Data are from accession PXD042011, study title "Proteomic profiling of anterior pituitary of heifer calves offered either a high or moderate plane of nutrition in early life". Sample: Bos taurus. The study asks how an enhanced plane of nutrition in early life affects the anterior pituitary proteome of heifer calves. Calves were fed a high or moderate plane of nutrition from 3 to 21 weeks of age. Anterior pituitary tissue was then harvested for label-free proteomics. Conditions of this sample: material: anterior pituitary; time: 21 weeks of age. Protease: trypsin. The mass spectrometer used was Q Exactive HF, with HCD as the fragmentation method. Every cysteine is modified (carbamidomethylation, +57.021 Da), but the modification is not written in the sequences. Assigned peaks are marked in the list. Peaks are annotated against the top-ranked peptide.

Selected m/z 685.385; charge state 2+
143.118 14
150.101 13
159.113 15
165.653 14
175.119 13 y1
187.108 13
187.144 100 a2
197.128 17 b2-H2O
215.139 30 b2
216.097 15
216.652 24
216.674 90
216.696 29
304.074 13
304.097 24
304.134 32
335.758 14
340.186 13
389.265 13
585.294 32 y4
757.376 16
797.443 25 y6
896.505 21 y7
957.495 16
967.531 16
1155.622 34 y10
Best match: TITSAVLVHCLR (good)
Modified residues: only the fixed ones; Calculated mass: 1368.7548 Da; Measured neutral mass: 1368.755 Da